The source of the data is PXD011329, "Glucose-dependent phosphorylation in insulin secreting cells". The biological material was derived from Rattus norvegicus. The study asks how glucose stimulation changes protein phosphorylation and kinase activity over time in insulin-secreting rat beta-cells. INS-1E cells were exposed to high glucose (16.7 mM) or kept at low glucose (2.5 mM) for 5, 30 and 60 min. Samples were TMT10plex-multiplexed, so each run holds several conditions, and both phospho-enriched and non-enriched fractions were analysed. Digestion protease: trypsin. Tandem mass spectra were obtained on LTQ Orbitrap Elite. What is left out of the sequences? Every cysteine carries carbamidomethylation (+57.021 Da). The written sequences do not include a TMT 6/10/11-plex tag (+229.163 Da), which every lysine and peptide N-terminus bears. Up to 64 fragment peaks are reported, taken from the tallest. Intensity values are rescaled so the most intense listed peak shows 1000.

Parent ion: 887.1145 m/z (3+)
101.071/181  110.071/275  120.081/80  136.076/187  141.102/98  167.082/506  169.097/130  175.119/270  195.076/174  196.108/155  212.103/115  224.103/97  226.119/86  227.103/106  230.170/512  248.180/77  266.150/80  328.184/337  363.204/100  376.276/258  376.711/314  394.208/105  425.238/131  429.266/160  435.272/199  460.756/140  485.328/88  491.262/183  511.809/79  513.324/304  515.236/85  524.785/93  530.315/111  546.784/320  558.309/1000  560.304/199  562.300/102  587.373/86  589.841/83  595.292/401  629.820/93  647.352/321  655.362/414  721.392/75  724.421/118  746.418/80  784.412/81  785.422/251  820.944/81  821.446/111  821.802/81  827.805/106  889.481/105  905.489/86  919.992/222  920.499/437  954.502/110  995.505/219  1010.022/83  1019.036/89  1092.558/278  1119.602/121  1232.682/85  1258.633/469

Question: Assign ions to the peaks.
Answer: 175.119 -> y1 +R; 435.272 -> y3 +IF; 647.352 -> y5 +PD; 784.412 -> y6 +H; 995.505 -> y8 +PN; 1092.558 -> y9 +P; 546.784 -> y9++; 429.266 -> b2 +AQ; 558.309 -> b3 +E; 655.362 -> b4 +P; 920.499 -> b7 +PPA; 1119.602 -> b9 +QA; 1232.682 -> b10 +L; 1258.633 -> y11-H3PO4; 629.820 -> y11-H3PO4++; 530.315 -> a3; 141.102 -> internal-PA-CO; 169.097 -> internal-PA; 212.103 -> internal-PN; 227.103 -> internal-EP; 266.150 -> internal-PPA; 363.204 -> internal-PPPA; 394.208 -> internal-PPAQ; 491.262 -> internal-PPPAQ; 562.300 -> internal-PPPAQA; 101.071 -> Q immonium; 110.071 -> H immonium; 120.081 -> F immonium; 230.170 -> whole tag

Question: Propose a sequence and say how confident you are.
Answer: AQEPPPAQALAPS[+79.9663]PPNHPDIFR - 99%

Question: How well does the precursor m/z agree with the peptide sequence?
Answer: The computed m/z is 887.1126; the error is therefore +2.2 ppm.

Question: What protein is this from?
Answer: Histone-lysine N-methyltransferase 2D (Kmt2d, A0A0G2JVD6), residues 2307 to 2328.

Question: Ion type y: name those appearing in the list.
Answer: y1, y3, y5, y6, y8 and y9.